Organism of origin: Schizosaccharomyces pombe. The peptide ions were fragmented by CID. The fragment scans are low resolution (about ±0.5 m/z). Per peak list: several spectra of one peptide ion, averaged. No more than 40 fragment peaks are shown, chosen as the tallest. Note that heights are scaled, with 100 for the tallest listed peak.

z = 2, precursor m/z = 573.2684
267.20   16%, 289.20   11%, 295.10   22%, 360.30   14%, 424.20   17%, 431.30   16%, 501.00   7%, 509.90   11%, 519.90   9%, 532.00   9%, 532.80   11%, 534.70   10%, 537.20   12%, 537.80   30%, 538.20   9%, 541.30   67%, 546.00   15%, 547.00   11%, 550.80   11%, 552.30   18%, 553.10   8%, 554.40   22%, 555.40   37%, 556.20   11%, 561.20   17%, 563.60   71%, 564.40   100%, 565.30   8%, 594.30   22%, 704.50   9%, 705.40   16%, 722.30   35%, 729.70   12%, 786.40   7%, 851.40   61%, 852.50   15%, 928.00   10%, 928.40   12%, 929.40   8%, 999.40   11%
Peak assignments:
289.20	y3
360.30	y4
431.30	y5
594.30	y6
722.30	y7
851.40	y8
295.10	b2
424.20	b3
552.30	b4
786.40	b6
928.40	b8
999.40	b9
705.40	y7-NH3
267.20	a2
564.40	precursor-H2O²⁺
852.50	y8 M+1
929.40	b8 M+1
Proposed peptides:
1. M[+15.9949]FEQYAAAAK	high
Share of listed intensity explained: 49%
Backbone bonds with an ion: 8 of 9
Protein's organism: Schizosaccharomyces pombe